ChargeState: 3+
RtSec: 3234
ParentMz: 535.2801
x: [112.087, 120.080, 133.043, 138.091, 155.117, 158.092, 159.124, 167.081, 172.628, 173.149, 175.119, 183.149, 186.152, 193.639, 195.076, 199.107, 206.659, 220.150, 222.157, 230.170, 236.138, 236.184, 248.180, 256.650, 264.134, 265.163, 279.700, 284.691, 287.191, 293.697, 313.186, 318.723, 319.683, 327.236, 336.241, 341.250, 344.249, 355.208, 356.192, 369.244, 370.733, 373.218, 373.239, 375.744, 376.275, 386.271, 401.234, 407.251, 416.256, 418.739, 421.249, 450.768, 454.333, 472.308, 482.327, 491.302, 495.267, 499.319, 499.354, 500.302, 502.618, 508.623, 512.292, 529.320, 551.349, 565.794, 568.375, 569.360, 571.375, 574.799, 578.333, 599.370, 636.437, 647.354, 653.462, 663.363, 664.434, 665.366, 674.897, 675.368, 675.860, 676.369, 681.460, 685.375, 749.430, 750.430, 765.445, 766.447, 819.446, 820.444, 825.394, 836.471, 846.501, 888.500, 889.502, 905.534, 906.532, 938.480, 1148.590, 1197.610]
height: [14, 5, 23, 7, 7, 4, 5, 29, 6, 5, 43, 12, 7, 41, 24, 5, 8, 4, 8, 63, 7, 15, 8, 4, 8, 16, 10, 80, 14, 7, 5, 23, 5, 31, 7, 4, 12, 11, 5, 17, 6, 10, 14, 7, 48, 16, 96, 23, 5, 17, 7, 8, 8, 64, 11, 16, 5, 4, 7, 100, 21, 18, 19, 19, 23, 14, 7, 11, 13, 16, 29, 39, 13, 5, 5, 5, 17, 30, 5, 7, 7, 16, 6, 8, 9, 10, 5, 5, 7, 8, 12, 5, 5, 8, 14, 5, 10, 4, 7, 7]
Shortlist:
- (+229.16)-RIS(+79.97)IC(+57.02)SSDK(+229.16)	0.99
Chemical formula: C58[13C]8H117N16[15N]2O23PS
Explained intensity: 29%
Backbone bonds with an ion: 8 of 8
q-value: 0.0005
Protein match: Histone deacetylase 1 (HDAC1, Q13547)
Location: 404-412
Order not shown by the fragments: none
Labelled peaks: {"376.275": "y1", "491.302": "y2", "578.333": "y3", "665.366": "y4", "825.394": "y5", "938.480": "y6", "386.271": "b1", "193.639": "b1²⁺", "499.354": "b2", "647.354": "y4-H2O", "482.327": "b2-NH3", "568.375": "b3-H3PO4", "284.691": "b3-H3PO4²⁺", "681.460": "b4-H3PO4", "421.249": "b5-H3PO4²⁺", "565.794": "b8-H3PO4²⁺", "502.618": "p-H3PO4³⁺", "112.087": "R-NH3 immonium", "133.043": "C(cam) immonium", "230.170": "whole tag"}

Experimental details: Sample from Homo sapiens. Recorded for this sample: strain: HuCCT1; material: biliary tract cancer cells; extract: IMAC phosphopeptide enrichment. Cleavage enzyme: trypsin. Mass spectrometer: Q Exactive.